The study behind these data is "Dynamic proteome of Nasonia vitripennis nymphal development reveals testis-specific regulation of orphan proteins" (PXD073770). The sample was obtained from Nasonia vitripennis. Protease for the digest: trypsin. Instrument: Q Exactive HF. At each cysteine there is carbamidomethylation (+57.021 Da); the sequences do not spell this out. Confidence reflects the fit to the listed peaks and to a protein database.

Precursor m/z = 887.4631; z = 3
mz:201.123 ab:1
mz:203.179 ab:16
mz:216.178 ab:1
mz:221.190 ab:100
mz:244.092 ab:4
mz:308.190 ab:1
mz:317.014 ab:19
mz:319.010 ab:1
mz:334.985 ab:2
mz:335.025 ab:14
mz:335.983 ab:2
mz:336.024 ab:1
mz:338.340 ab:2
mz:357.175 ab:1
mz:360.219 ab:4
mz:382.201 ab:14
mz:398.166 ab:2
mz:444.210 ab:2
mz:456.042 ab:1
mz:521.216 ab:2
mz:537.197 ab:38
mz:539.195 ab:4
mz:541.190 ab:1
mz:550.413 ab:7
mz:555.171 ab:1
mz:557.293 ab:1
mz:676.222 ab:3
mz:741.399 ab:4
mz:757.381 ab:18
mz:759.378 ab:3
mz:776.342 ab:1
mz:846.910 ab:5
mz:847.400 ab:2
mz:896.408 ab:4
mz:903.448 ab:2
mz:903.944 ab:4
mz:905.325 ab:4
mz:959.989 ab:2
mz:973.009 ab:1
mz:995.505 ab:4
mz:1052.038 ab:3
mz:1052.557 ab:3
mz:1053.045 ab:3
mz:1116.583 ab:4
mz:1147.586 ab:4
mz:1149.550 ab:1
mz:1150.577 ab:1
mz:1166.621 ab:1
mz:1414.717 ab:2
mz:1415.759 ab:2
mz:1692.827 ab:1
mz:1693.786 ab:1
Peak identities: 1147.586 is y10+ | 1692.827 is y15+ | 846.910 is y15++ | 903.448 is y16++ +L | 959.989 is y17++ +I | 995.505 is y18++ +A | 1052.038 is y19++ +I | 201.123 is b2+ +SL | 444.210 is b4+ +QD | 557.293 is b5+ +I | 903.944 is y16++ isotope
Top hit: SLQDIIAILGMDELSEEDKLTVAR at M+1
Estimated probability: 35%